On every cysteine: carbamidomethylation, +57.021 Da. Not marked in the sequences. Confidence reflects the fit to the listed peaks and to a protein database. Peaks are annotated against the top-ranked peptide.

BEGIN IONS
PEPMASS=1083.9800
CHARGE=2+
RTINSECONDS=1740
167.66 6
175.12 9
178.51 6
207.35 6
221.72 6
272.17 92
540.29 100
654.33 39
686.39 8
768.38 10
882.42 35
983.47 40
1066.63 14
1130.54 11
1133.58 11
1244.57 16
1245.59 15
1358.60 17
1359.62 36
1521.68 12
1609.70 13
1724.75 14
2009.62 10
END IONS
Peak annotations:
- y1 +R, 175.12
- y2 +P, 272.17
- y5 +PGN, 540.29
- y6 +N, 654.33
- y7 +N, 768.38
- y8 +N, 882.42
- y9 +T, 983.47
- y10 +F, 1130.54
- y11 +N, 1244.57
- y12 +N[+0.9840], 1359.62
- y14 +SY, 1609.70
- b15, 1724.75
Assignment: LNSQDSYN[+0.9840]NFTNNNPGNPR - 90%
Modified residues: deamidation on N8; Matched intensity: 79%; Source protein: BCAS3 microtubule associated cell migration factor (BCAS3, Q9H6U6); Position in protein: 498-516; Taxon: Homo sapiens; Measured neutral mass: 2165.945 Da; Order not shown by the fragments: L1-D5, S6-Y7, G16-N17

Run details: Sample: Homo sapiens. Digest: trypsin. Tandem mass spectra were obtained by HCD.